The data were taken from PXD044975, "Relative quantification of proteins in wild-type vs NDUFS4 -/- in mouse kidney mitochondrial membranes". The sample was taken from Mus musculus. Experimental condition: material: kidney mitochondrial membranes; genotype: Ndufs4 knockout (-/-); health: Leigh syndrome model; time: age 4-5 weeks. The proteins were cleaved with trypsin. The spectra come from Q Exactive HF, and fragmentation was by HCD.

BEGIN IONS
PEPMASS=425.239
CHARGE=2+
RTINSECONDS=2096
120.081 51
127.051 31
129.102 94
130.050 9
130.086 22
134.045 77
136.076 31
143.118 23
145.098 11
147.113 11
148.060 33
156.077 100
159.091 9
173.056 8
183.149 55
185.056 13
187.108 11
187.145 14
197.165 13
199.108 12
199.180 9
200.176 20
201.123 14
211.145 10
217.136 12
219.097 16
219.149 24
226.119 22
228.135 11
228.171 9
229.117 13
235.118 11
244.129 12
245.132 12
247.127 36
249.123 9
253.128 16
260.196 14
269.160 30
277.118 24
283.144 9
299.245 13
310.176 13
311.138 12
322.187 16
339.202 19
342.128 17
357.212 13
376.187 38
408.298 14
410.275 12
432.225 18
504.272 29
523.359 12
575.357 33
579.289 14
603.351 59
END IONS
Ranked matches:
1) KVEFVLD (0.98)
Modifications: none
Molecular formula: C40H64N8O12
Monoisotopic mass: 848.4644 Da
Cleavages seen: 5 of 6
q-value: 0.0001
From protein: Acyl-coenzyme A synthetase ACSM2, mitochondrial (Acsm2, Q8K0L3)
Protein positions: 544-550
Protein's organism: Mus musculus
Order not fixed by the main ion series: K1-V2
Peak annotations: 120.081 [immonium F]; 134.045 [y1]; 200.176 [a2]; 211.145 [b2-NH3]; 228.171 [b2]; 229.117 [y2-H2O]; 244.129 [b4-NH3^2]; 247.127 [y2]; 339.202 [b3-H2O]; 357.212 [b3]; 376.187 [int(VEF)]; 504.272 [b4]; 575.357 [a5]; 603.351 [b5]